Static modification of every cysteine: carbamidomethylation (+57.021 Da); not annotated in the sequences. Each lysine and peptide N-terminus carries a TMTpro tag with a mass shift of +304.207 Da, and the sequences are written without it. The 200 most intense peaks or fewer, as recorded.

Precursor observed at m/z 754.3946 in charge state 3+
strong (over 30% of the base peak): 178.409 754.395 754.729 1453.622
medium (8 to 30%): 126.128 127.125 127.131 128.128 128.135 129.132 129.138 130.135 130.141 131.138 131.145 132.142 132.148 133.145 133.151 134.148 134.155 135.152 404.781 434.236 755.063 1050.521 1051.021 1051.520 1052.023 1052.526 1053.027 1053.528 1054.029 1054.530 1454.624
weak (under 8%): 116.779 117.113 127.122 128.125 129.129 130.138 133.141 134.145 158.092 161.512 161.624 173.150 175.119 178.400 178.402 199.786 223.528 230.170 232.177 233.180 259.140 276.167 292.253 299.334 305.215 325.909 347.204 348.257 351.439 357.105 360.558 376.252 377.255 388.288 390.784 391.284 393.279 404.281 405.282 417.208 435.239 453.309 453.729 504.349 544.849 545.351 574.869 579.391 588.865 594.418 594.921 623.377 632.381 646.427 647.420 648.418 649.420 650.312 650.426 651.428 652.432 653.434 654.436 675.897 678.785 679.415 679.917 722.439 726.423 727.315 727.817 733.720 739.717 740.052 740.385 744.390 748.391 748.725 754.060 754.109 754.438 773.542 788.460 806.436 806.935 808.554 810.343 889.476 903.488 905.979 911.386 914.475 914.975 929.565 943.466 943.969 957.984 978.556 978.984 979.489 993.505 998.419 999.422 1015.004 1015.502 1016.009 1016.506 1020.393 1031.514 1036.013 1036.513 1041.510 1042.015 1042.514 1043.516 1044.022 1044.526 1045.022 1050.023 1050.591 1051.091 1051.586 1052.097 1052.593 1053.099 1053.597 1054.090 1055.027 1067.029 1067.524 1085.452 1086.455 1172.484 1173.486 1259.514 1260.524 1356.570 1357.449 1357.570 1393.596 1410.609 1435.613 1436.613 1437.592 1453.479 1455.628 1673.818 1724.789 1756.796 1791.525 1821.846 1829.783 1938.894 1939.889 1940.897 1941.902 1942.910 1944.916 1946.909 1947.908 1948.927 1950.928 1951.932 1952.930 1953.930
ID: AKPPSSSSTCTDSATR
Conf.: 99%
Mods: only the fixed ones
Theoretical neutral mass: 2260.1615 Da
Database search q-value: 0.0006
Protein's organism: Homo sapiens
Measured neutral mass: 2260.162 Da
Stretches of unproven order: T11-D12
Fragment assignments: 175.119 y1, 276.167 y2, 347.204 y3, 434.236 y4, 650.312 y6, 810.343 y7, 911.386 y8, 998.419 y9, 1085.452 y10, 1172.484 y11, 1259.514 y12, 1356.570 y13, 678.785 y13(2+), 1453.622 y14, 727.315 y14(2+), 943.466 y15(2+), 376.252 b1, 808.554 b2, 404.781 b2(2+), 453.309 b3(2+), 545.351 b5(2+), 588.865 b6(2+), 632.381 b7(2+), 675.897 b8(2+), 726.423 b9(2+), 806.436 b10(2+), 914.475 b12(2+), 957.984 b13(2+), 993.505 b14(2+), 158.092 y1-NH3, 259.140 y2-NH3, 417.208 y4-NH3, 1435.613 y14-H2O, 623.377 b7-H2O(2+), 348.257 a1, 748.391 parent-H2O(3+), 748.725 parent-NH3(3+), 754.395 parent(3+), 305.215 intact tag, 126.128 reporter, 127.122 reporter, 127.125 reporter, 127.131 reporter, 128.125 reporter, 128.128 reporter, 128.135 reporter, 129.129 reporter, 129.132 reporter, 129.138 reporter, 130.135 reporter, 130.138 reporter, 130.141 reporter, 131.138 reporter, 131.145 reporter, 132.142 reporter, 132.148 reporter, 133.141 reporter, 133.145 reporter, 133.151 reporter, 134.145 reporter, 134.148 reporter, 134.155 reporter, 135.152 reporter, 377.255 b1 isotope, 405.282 b2(2+) isotope, 435.239 y4 isotope, 727.817 y14(2+) isotope, 754.729 parent(3+) isotope, 755.063 parent(3+) 2nd isotope, 806.935 b10(2+) isotope, 914.975 b12(2+) isotope, 943.969 y15(2+) isotope, 999.422 y9 isotope, 1086.455 y10 isotope, 1173.486 y11 isotope, 1260.524 y12 isotope, 1357.570 y13 isotope, 1436.613 y14-H2O isotope, 1454.624 y14 isotope, 1455.628 y14 2nd isotope

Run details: Biological source: Homo sapiens. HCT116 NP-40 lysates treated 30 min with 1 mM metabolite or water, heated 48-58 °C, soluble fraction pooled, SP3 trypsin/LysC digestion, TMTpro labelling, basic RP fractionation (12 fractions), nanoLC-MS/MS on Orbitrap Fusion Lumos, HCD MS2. Sample details: strain: HCT116; material: cell lysate; extract: soluble fraction after 48-58 °C heat gradient; multiplexed treatments: water control, O-acetyl-ADP-ribose, ADP-ribose, nicotinamide, NAD, AMP (1 mM each). For digestion, trypsin was used. Note that the data were acquired on Orbitrap Fusion Lumos with HCD fragmentation.